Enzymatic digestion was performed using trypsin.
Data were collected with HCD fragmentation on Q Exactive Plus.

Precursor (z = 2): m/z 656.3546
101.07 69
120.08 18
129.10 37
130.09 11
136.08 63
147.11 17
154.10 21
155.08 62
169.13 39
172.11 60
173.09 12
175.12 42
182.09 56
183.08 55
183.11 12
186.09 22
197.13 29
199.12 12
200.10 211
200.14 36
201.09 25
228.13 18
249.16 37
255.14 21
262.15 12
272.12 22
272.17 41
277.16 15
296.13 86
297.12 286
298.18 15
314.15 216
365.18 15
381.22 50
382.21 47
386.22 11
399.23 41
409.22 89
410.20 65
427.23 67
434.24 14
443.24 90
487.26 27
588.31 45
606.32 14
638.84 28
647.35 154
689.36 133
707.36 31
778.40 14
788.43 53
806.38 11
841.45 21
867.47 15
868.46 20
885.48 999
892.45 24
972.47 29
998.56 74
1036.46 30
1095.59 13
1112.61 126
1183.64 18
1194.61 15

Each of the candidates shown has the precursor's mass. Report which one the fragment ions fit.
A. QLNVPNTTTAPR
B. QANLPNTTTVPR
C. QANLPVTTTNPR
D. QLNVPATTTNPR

(C)

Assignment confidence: confident
Peaks accounted for:
- 101.07: a1
- 169.13: internal PV-CO
- 172.11: a2
- 175.12: y1
- 182.09: b2-H2O
- 183.08: b2-NH3
- 186.09: internal AN
- 197.13: internal PV
- 200.10: b2
- 200.14: internal NL-CO
- 228.13: internal NL
- 255.14: y2-NH3
- 272.17: y2
- 296.13: b3-H2O
- 297.12: b3-NH3
- 298.18: internal PVT
- 314.15: b3
- 386.22: y3
- 399.23: a4
- 409.22: b4-H2O
- 410.20: b4-NH3
- 427.23: b4
- 434.24: y8-H2O++
- 443.24: y8++
- 487.26: y4
- 588.31: y5
- 606.32: b6-NH3
- 647.35: p-H2O++
- 689.36: y6
- 707.36: b7-NH3
- 788.43: y7
- 867.47: y8-H2O
- 885.48: y8
- 998.56: y9
- 1112.61: y10
- 1183.64: y11